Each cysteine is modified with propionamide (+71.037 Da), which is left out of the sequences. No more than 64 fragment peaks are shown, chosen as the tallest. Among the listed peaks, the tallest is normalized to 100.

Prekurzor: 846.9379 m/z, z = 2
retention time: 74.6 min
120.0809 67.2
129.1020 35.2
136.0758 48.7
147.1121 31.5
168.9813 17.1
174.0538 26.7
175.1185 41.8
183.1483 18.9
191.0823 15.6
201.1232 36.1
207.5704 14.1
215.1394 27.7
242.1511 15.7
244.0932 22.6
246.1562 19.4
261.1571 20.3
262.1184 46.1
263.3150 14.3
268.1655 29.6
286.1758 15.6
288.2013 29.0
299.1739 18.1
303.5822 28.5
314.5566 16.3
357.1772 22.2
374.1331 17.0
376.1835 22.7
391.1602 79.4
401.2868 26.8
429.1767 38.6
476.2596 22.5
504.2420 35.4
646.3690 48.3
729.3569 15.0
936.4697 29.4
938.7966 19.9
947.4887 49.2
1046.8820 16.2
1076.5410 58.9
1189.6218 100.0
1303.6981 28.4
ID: FNEILEVSDGIMVAR (secure, 99%)
Mods: none | Monoisotopic mass: 1691.8553 Da | Cleavages seen: 9 of 14 | Residues whose order the peaks leave open: F1-N2, V7-D9, G10-I11, M12-V13
Fragment assignments: 1189.62 = y11 | 391.16 = b3 | 120.08 = immonium F | 1076.54 = y10 | 947.49 = y9 | 646.37 = y6 | 262.12 = b2 | 175.12 = y1 | 504.24 = b4 | 244.09 = int. NE | 476.26 = y4 | 357.18 = int. NEI | 246.16 = y2 | 374.13 = b3-17

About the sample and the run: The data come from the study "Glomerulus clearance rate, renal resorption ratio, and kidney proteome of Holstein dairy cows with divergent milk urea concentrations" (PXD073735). The sample was obtained from Bos taurus. The protease here was trypsin. Analysis was carried out on Q Exactive HF.